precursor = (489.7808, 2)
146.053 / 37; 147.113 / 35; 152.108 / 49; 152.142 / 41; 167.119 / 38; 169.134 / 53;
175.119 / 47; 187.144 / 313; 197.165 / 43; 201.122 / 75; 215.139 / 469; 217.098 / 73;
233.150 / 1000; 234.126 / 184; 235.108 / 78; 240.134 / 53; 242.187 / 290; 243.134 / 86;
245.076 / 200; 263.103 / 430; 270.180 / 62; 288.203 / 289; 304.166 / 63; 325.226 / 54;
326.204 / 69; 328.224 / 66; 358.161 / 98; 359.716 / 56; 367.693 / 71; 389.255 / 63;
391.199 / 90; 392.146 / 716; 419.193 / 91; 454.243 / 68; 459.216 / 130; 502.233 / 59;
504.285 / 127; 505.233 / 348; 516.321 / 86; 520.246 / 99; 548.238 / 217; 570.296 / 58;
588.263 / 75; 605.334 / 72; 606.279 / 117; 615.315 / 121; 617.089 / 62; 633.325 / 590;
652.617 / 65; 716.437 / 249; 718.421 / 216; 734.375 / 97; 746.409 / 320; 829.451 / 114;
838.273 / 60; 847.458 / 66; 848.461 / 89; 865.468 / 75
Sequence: LKFDELTL (0.70) or LKFDELTI (0.25)
Neutral mass: 977.547 Da
Explained peaks for the first candidate:
- 215.139: y2-18
- 233.150: y2
- 242.187: b2
- 328.224: y3-18
- 358.161: int DEL
- 389.255: b3
- 391.199: int KFD
- 392.146: int FDE
- 504.285: b4
- 505.233: int FDEL
- 605.334: a5
- 615.315: b5-18
- 633.325: b5
- 746.409: b6
- 829.451: b7-18
- 847.458: b7
- 865.468: y7

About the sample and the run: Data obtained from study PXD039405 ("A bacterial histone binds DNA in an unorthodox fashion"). The sample: organism: Bdellovibrio bacteriovorus; material: cells; extract: whole cell extract; method: Q Exactive, HCD, 120 min gradient. Digestion of the proteins employed trypsin. The fragments were produced by HCD.